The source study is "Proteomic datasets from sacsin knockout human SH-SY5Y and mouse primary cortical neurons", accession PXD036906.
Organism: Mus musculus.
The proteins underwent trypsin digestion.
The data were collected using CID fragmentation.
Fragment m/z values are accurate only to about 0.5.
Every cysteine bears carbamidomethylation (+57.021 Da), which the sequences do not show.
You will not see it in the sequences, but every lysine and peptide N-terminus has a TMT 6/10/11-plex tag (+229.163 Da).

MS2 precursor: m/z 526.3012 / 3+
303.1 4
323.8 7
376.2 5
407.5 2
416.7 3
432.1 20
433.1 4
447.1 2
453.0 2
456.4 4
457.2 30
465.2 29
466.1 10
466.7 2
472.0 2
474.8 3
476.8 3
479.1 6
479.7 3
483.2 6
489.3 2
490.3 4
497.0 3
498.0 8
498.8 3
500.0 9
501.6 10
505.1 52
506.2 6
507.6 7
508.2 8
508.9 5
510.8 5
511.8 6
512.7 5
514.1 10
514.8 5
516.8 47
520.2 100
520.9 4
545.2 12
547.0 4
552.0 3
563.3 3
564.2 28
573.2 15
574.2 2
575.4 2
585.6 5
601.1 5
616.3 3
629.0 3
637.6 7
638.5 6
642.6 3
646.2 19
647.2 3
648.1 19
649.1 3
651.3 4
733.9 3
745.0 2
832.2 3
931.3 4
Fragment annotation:
303.1 → y2 +QR
432.1 → y3 +E
545.2 → y4 +I
646.2 → y5 +T
465.2 → y8++ +PSV
648.1 → b4
931.3 → b7 +PSV
516.8 → b8++ +T
573.2 → b9++ +I
457.2 → b7-H2O++
564.2 → b9-H2O++
520.2 → p-H2O+++
433.1 → y3 13C
647.2 → y5 13C
649.1 → b4 13C
Best candidate: LGFTPSVTIEQR (prob. 0.99)
Modifications: only the fixed ones
Monoisotopic mass: 1575.8823 Da
Error: -0.4 ppm
Matched intensity: 55%
From protein: Transformation/transcription domain-associated protein (Trrap, Q80YV3)
Residues: 692-703